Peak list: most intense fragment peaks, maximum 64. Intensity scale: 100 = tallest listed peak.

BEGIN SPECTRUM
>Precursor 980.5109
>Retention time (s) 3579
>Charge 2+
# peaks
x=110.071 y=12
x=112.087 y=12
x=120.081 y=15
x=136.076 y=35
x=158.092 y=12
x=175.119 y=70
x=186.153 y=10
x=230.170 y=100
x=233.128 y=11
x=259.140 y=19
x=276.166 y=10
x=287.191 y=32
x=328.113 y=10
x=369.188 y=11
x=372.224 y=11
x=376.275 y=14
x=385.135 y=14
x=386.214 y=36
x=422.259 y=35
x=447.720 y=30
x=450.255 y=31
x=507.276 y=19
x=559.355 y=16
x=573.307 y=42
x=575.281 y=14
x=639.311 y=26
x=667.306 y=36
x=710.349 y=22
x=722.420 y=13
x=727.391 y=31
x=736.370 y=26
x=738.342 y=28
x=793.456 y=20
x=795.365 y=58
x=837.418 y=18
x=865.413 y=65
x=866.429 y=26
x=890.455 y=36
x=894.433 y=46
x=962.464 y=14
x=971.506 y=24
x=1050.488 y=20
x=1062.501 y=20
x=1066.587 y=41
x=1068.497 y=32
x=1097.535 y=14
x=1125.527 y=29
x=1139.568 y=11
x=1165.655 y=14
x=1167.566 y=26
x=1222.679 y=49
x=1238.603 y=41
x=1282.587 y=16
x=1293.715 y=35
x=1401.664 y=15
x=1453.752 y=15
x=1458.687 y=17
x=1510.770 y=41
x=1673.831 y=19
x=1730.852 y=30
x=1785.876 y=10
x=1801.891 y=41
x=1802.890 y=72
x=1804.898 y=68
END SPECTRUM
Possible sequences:
1) (tmt)-GYGC(cam)AGVSSVAYGLLTR, probability 99%
Mods: a TMT 6/10/11-plex tag on the N-terminus and carbamidomethylation on C4
Formula: C83[13C]4H139N22[15N]O26S
Monoisotopic mass: 1959.0087 Da
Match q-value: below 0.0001
Source protein: Glutaryl-CoA dehydrogenase, mitochondrial (Gcdh, Q60759)
Observed mass: 1959.007 Da
Order not shown by the fragments: none
Peaks accounted for:
mz,ion
175.12,y1
276.17,y2
559.36,y5
722.42,y6
793.46,y7
1066.59,y10
1165.66,y11
1222.68,y12
1293.72,y13
1453.75,y14
1510.77,y15
1673.83,y16
837.42,y16 2+
287.19,b1
450.26,b2
507.28,b3
667.31,b4
738.34,b5
795.37,b6
894.43,b7
1068.50,b9
1167.57,b10
1238.60,b11
1401.66,b12
1458.69,b13
158.09,y1-NH3
259.14,y2-NH3
372.22,y3-NH3
1050.49,b9-H2O
422.26,a2
639.31,a4
710.35,a5
1139.57,a10
971.51,precursor-H2O 2+
112.09,R-NH3 immonium
136.08,Y immonium
230.17,tag ion

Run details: In terms of species, the sample is from Mus musculus. Experimental condition: strain: C57BL/6N; sex: male and female mixed in TMT set. Digestion: trypsin. Acquired on Orbitrap Exploris 240 with HCD.